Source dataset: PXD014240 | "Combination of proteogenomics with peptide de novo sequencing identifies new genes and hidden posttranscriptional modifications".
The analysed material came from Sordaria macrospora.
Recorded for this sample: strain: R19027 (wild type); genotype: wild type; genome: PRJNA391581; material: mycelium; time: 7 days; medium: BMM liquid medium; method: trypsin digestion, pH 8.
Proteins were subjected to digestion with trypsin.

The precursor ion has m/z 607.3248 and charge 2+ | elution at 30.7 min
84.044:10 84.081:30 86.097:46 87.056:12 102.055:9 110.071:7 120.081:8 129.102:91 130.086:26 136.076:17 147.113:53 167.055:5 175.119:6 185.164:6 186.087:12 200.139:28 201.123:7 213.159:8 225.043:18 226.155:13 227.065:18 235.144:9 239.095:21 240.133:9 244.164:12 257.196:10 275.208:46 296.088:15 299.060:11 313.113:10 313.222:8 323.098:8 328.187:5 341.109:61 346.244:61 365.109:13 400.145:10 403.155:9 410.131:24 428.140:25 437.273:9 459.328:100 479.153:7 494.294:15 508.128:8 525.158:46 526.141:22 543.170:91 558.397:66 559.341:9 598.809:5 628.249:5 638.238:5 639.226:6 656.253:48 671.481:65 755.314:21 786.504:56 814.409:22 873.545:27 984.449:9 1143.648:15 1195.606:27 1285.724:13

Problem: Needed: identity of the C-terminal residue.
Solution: Residue: lysine (K).

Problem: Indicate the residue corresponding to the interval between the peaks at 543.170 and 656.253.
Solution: The gap equals 113.083 and corresponds to leucine or isoleucine (L/I), which has a residue mass of 113.084.

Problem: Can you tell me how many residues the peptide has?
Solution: 11 residues in total.

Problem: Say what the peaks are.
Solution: 147.113 -> y1 +K, 275.208 -> y2 +K, 346.244 -> y3 +A, 459.328 -> y4 +L, 558.397 -> y5 +V, 671.481 -> y6 +L, 786.504 -> y7 +D, 873.545 -> y8 +S, 437.273 -> y8^2+, 494.294 -> y9^2+ +N, 227.065 -> b2 +[-17.0265]-QD, 341.109 -> b3 +N, 428.140 -> b4 +S, 543.170 -> b5 +D, 656.253 -> b6 +L, 755.314 -> b7 +V, 129.102 -> y1-18, 130.086 -> y1-17, 257.196 -> y2-18, 323.098 -> b3-18, 410.131 -> b4-18, 525.158 -> b5-18, 526.141 -> b5-17, 638.238 -> b6-18, 639.226 -> b6-17, 84.044 -> a1, 313.113 -> a3, 400.145 -> a4, 598.809 -> prec-17^2+, 185.164 -> internal LV-28, 200.139 -> internal AK, 213.159 -> internal LV, 313.222 -> internal LAK, 328.187 -> internal DLV, 84.081 -> imm(K-17), 86.097 -> imm(L/I), 87.056 -> imm(N)

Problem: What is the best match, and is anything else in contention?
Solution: [-17.0265]-QDNSDLVLAKK, 0.99